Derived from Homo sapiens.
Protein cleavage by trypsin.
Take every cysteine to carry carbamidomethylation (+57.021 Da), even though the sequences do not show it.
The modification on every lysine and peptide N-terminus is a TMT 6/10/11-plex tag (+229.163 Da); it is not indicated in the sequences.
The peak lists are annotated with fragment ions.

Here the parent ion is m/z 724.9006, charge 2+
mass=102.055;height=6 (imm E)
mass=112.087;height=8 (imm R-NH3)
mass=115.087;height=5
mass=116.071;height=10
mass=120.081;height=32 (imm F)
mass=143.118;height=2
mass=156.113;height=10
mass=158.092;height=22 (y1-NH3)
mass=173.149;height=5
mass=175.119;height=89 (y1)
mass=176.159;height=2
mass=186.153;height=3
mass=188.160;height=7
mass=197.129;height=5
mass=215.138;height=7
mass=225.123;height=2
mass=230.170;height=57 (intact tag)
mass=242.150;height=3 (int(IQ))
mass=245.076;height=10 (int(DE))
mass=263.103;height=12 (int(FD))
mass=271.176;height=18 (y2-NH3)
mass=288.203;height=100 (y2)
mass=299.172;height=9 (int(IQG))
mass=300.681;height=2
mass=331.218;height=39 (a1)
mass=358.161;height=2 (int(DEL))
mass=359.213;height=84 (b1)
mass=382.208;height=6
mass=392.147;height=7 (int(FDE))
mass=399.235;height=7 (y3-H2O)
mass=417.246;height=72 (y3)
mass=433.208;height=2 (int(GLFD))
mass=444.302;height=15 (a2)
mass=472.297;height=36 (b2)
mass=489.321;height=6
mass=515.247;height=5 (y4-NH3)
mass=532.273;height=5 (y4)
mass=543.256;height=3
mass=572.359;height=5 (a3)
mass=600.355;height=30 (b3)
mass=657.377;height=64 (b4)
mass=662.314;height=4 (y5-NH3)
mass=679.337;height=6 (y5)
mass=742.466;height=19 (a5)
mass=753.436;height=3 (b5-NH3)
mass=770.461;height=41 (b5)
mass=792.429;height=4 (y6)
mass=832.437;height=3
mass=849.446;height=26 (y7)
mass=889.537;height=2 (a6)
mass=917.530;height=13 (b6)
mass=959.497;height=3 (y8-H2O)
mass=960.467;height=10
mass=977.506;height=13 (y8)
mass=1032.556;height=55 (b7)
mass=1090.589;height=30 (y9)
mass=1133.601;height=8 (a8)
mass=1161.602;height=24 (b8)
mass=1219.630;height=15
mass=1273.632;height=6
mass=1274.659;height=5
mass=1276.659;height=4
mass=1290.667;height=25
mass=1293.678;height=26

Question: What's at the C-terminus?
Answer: Arginine, written R.

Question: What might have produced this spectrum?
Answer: EIQGLFDELR (high, 99%)

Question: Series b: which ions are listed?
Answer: b1, b2, b3, b4, b5, b6, b7 and b8.

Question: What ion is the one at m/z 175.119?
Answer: The peak at m/z 175.119 is y1: the last residue (R), charge 1+.